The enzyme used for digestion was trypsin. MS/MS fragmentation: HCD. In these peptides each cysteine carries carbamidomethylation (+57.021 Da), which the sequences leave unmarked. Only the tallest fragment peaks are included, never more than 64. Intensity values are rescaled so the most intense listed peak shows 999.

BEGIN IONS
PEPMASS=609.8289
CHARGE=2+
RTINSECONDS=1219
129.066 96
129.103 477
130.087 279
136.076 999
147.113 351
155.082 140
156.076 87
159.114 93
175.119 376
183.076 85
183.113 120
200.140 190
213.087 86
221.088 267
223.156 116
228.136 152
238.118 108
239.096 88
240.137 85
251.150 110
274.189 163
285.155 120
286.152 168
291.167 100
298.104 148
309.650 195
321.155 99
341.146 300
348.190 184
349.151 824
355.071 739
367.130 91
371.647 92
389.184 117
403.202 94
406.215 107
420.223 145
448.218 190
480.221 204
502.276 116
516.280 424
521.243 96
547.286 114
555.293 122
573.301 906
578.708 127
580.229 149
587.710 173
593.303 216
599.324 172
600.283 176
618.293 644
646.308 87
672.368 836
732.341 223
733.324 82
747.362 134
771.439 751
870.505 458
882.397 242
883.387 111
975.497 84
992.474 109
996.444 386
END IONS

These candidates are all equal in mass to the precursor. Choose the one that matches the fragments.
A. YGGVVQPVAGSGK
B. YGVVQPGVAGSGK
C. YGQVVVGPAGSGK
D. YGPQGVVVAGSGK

C fits best. Matched fragment ions of the b and y series: 4 for A, 6 for B, 11 for C and 4 for D.

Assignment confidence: 0.99
Peak assignments: {"129.066": "internal-AG", "129.103": "y1-H2O", "130.087": "y1-NH3", "136.076": "imm(Y)", "147.113": "y1", "155.082": "internal-GP", "285.155": "internal-GQV", "291.167": "y3", "321.155": "a3", "348.190": "y4", "349.151": "b3", "420.223": "a4", "448.218": "b4", "516.280": "y6", "547.286": "b5", "555.293": "y7-H2O", "573.301": "y7", "672.368": "y8", "771.439": "y9", "870.505": "y10"}
Probably co-isolated: LNDHISSDNVNPDQMK/3 at m/z 609.62, with b2 228.136, y3 406.215, b4 480.221, y4 521.243, b5 593.303, y5 618.293, y6 732.341, b8 882.397, b9 996.444